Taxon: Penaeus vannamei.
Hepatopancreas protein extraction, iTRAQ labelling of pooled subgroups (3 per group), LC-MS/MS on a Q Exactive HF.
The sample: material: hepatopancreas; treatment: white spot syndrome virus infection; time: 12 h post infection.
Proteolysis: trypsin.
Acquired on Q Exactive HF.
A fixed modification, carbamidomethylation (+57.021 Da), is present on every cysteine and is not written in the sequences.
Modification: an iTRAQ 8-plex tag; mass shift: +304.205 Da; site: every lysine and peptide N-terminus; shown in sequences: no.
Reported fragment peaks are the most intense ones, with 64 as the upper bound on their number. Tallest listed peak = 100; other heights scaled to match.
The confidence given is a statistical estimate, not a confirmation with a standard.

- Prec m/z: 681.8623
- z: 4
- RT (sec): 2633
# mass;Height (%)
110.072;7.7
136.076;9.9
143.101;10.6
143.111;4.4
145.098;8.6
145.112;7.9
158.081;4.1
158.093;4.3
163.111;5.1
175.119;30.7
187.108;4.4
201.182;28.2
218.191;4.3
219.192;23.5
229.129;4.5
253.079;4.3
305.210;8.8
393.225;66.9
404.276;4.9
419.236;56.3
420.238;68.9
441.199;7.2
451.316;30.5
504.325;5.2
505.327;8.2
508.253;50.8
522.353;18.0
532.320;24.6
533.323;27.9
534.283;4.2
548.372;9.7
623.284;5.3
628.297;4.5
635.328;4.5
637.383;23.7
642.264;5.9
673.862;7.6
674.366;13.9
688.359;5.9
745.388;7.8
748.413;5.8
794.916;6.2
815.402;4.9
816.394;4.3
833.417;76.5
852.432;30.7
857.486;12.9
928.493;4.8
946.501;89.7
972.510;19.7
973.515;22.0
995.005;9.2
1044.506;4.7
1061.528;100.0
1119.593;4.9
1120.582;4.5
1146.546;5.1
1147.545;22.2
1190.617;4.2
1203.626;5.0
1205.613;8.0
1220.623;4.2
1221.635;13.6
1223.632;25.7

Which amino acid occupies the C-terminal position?
K, that is, lysine.

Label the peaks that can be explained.
- 451.316: y1 +K
- 522.353: y2 +A
- 637.383: y3 +D
- 534.283: b3 +GGD
- 635.328: b4 +T
- 748.413: b5 +I
- 688.359: b10^2
- 745.388: b12^2 +GG
- 794.916: b13^2 +V
- 852.432: b14^2 +D
- 995.005: b17^2 +IGD
- 505.327: y2-17
- 1119.593: y8-17
- 110.072: imm(H)
- 305.210: tag ion

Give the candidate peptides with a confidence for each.
GGDTILFTHEGGVDIGDVDAK - 0.99

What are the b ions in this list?
b3, b4, b5, b10, b12, b13, b14 and b17.